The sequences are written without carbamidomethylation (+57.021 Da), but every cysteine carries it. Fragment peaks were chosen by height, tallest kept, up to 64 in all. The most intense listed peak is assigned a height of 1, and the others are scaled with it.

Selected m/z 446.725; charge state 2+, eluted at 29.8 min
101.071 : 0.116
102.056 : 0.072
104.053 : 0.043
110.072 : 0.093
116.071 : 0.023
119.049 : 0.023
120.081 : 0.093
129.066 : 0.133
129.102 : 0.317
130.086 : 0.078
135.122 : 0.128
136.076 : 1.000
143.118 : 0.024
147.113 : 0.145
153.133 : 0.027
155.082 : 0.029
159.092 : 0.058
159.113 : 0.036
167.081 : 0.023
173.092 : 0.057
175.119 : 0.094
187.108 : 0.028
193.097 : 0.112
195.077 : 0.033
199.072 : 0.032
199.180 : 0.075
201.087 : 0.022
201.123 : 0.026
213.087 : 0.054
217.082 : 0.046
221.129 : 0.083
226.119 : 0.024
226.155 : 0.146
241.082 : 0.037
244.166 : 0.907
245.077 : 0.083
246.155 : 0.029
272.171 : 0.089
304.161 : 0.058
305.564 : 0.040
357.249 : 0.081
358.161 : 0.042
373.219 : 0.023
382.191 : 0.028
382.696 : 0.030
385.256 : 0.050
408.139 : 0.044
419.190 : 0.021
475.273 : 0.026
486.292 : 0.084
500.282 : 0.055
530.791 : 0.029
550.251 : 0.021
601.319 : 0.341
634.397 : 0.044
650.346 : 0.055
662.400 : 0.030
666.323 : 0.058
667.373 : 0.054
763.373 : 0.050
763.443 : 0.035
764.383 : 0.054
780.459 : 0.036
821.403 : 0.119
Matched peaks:
* 101.071 = a2
* 102.056 = immonium E
* 129.066 = b2
* 129.102 = y1-H2O
* 130.086 = y1-NH3
* 136.076 = immonium Y
* 147.113 = y1
* 217.082 = int(N[Deamidated]E-CO)
* 226.155 = y2-H2O
* 244.166 = y2
* 245.077 = int(N[Deamidated]E)
* 357.249 = y3
* 358.161 = int(N[Deamidated]EI)
* 382.696 = y6²⁺
* 408.139 = int(YN[Deamidated]E)
* 486.292 = y4
* 601.319 = y5
* 764.383 = y6
* 821.403 = y7
Top candidate: AGYN[Deamidated]EIPK, 0.99
Intensity explained: 65%
Bonds covered: 7 of 7
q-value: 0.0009
Protein: Matrix extracellular phosphoglycoprotein (Mepe, Q8K4L6)
Protein positions: 327-334
Residues the ladder does not order: none

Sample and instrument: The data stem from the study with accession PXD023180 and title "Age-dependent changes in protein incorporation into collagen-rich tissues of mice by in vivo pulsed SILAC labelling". The origin of the sample is Mus musculus. The sample: treatment: pulsed SILAC heavy lysine diet. Protein cleavage by trypsin. The experiment used HCD for fragmentation.